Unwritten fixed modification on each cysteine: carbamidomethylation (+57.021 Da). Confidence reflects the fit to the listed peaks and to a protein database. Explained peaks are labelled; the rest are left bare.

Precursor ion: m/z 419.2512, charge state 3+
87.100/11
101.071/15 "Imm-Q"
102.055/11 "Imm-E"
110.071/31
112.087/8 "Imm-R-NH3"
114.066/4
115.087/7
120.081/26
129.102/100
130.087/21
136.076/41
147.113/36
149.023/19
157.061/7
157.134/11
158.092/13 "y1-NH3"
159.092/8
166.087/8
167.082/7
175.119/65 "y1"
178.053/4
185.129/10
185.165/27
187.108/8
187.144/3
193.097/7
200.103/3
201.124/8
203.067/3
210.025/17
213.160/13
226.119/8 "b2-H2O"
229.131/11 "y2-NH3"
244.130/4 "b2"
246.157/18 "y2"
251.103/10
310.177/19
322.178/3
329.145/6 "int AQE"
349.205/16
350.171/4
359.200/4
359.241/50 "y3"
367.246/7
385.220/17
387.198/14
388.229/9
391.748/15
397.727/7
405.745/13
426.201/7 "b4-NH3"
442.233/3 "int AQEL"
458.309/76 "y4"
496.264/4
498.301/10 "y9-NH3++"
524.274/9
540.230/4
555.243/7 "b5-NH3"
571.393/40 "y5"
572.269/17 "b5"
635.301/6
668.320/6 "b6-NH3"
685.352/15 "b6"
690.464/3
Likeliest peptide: DKAQELLVLAR (prob. 95%)
Calculated mass: 1254.7296 Da | Share of listed intensity explained: 39% | Bonds covered: 7 of 10 | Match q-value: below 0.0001

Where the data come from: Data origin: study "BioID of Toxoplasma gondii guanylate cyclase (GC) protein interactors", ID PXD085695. The sample was prepared from Toxoplasma gondii RH. Conditions of this sample: strain: RH; material: tachyzoites (purified from human foreskin fibroblasts); treatment: biotin 160 µM; time: 18 h; medium: D10 medium on human foreskin fibroblasts; extract: streptavidin pull-down of biotinylated proteins, on-bead trypsin digest. Enzyme: trypsin. Acquisition instrument: Q Exactive.